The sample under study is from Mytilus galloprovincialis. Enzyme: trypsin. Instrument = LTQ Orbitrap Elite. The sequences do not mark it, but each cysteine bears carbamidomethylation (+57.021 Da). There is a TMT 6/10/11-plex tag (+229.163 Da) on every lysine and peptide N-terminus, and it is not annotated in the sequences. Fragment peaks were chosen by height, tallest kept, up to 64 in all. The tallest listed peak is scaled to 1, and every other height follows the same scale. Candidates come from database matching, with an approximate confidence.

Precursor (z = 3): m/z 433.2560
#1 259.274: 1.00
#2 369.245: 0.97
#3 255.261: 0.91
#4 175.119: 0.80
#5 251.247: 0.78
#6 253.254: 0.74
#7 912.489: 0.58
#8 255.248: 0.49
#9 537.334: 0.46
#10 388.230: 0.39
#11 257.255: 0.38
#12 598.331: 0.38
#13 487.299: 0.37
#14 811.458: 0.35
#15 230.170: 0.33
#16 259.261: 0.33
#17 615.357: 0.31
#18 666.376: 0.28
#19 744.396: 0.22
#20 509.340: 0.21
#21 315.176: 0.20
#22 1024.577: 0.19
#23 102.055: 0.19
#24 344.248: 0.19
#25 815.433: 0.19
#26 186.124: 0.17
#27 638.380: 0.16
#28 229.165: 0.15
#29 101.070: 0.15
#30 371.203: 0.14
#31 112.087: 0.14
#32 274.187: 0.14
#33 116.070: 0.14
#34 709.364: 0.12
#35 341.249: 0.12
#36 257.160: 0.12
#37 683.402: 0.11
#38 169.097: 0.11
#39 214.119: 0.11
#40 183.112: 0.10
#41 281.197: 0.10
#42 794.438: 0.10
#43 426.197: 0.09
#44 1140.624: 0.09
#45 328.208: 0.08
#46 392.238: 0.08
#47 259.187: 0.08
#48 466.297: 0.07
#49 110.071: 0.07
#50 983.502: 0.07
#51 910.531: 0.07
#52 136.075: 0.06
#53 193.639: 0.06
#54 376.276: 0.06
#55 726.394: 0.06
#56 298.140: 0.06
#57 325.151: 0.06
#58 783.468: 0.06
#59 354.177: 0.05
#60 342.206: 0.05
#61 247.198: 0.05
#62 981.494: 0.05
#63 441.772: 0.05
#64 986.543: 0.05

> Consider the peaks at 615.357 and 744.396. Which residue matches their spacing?
The peaks are 129.039 apart, matching glutamate (E) with residue mass 129.043.

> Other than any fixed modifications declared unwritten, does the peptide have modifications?
Nope.

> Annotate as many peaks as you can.
175.12  y1 +R
274.19  y2 +V
388.23  y3 +N
487.30  y4 +V
615.36  y5 +Q
744.40  y6 +E
815.43  y7 +A
912.49  y8 +P
193.64  b1(2+) +R
683.40  b4 +PAE
342.21  b4(2+)
811.46  b5 +Q
910.53  b6 +V
1024.58  b7 +N
257.16  y2-17
371.20  y3-17
598.33  y5-17
726.39  y6-18
466.30  b2-17
537.33  b3-17
666.38  b4-17
794.44  b5-17
783.47  a5
298.14  int(PAE)
426.20  int(PAEQ)
101.07  imm Q
102.06  imm E
112.09  imm R-17
230.17  intact tag

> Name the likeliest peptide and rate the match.
* RPAEQVNVR [0.99]

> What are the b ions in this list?
b1, b4, b5, b6 and b7.

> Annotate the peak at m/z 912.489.
The ion at m/z 912.489 is y8, corresponding to the last 8 residues (PAEQVNVR), charge 1+.